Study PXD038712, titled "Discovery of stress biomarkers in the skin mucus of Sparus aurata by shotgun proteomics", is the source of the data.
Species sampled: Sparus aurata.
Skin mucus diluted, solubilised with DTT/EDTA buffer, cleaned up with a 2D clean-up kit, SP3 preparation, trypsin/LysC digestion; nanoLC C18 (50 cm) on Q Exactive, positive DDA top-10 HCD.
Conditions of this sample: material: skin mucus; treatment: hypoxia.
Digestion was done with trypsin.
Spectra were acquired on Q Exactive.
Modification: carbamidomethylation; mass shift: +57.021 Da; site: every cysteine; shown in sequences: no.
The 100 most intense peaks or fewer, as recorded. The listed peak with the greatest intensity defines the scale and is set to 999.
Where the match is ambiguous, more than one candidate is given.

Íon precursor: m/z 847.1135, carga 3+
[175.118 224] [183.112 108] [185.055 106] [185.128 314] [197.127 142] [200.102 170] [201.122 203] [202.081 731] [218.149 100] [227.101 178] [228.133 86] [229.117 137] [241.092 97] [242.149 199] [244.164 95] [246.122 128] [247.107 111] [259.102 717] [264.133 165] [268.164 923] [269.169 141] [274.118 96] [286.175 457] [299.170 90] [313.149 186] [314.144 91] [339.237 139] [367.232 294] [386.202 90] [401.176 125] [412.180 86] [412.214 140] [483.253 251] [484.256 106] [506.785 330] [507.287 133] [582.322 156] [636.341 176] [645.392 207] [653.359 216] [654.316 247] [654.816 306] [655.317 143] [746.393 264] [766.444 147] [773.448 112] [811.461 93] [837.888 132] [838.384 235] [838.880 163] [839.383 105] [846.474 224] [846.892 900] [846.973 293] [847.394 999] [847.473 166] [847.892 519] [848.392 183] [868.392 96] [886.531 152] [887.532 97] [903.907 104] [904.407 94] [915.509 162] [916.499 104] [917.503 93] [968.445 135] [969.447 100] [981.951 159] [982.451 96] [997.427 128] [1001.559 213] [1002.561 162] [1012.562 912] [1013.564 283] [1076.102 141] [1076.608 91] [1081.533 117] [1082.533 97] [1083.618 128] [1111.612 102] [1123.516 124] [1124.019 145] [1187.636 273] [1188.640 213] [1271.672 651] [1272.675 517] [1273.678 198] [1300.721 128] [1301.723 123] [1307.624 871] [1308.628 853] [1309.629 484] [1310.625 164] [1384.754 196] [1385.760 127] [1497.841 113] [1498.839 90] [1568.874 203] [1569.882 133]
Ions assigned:
185.055 b(2)-NH3
202.081 b(2)
228.133 int(GAV)
241.092 b(3)-H2O
242.149 int(AVA)
259.102 b(3)
299.170 int(GAVA)
313.149 int(PSGA)
412.214 int(PSGAV)
483.253 int(PSGAVA)
484.256 int(PSGAVA) isotope
636.341 y(11)(2+)
746.393 y(6)
1271.672 y(11)
1272.675 y(11) isotope
1273.678 y(11) 2nd isotope
1384.754 y(12)
1385.760 y(12) isotope
1497.841 y(13)
1498.839 y(13) isotope
1568.874 y(14)
1569.882 y(14) isotope
Candidate peptides: {"NSGMPSGAVAVAILPVTLDTPMNRK": "90%"}
Elemental formula: C109H187N31O34S2; Intensity explained: 23%; Bond coverage: 7 of 24; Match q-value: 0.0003; Protein match: Dihydropteridine reductase (QDPR, A0A671W1N9); Position in protein: 180-204; Taxon: Sparus aurata; Neutral mass: 2538.319 Da